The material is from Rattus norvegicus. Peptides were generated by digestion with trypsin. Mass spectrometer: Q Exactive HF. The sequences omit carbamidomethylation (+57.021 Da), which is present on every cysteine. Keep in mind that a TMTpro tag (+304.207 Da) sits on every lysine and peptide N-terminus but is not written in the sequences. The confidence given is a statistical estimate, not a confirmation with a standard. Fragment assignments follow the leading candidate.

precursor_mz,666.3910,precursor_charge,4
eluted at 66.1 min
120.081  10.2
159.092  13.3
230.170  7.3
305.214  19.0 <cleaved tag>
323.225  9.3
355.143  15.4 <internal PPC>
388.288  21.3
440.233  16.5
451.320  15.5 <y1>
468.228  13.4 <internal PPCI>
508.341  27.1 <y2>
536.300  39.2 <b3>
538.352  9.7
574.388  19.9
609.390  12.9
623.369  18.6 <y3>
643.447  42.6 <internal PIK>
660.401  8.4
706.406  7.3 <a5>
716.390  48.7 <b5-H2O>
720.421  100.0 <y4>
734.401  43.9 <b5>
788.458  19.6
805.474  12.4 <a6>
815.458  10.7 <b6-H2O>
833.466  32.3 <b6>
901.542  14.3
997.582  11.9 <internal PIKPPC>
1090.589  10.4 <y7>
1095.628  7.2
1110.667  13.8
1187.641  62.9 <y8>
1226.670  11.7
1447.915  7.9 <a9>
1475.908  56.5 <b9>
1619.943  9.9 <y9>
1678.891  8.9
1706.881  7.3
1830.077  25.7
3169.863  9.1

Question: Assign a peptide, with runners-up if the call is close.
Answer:
1) SGSPTVPIKPPCIPN[Deamidated]GK, probability 99%

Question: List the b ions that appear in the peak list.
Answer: b3, b5, b6 and b9.